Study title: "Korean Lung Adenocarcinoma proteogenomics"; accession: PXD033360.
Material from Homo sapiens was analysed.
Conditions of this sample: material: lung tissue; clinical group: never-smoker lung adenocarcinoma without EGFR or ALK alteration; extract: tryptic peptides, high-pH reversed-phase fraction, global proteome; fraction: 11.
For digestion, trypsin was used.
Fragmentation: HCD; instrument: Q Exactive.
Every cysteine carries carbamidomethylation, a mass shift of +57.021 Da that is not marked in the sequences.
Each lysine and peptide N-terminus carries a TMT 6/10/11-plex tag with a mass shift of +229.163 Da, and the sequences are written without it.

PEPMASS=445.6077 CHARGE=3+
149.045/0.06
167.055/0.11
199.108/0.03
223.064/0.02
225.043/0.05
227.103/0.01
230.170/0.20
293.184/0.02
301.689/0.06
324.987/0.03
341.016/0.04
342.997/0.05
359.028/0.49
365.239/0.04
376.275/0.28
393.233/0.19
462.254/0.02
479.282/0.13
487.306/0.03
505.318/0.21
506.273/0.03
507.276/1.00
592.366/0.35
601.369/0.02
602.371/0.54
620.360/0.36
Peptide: YNLLPEK [possible] / YNILPEK [possible]
Mass alone cannot separate the I and L versions.
Peaks accounted for, assuming the first:
149.045/0.06 <none>
167.055/0.11 <none>
199.108/0.03 <int. PE-CO>
223.064/0.02 <none>
225.043/0.05 <none>
227.103/0.01 <int. PE>
230.170/0.20 <tag ion>
293.184/0.02 <none>
301.689/0.06 <y3++>
324.987/0.03 <none>
341.016/0.04 <none>
342.997/0.05 <none>
359.028/0.49 <none>
365.239/0.04 <a1>
376.275/0.28 <y1>
393.233/0.19 <b1>
462.254/0.02 <none>
479.282/0.13 <a2>
487.306/0.03 <y2-H2O>
505.318/0.21 <y2>
506.273/0.03 <none>
507.276/1.00 <b2>
592.366/0.35 <a3>
601.369/0.02 <none>
602.371/0.54 <y3>
620.360/0.36 <b3>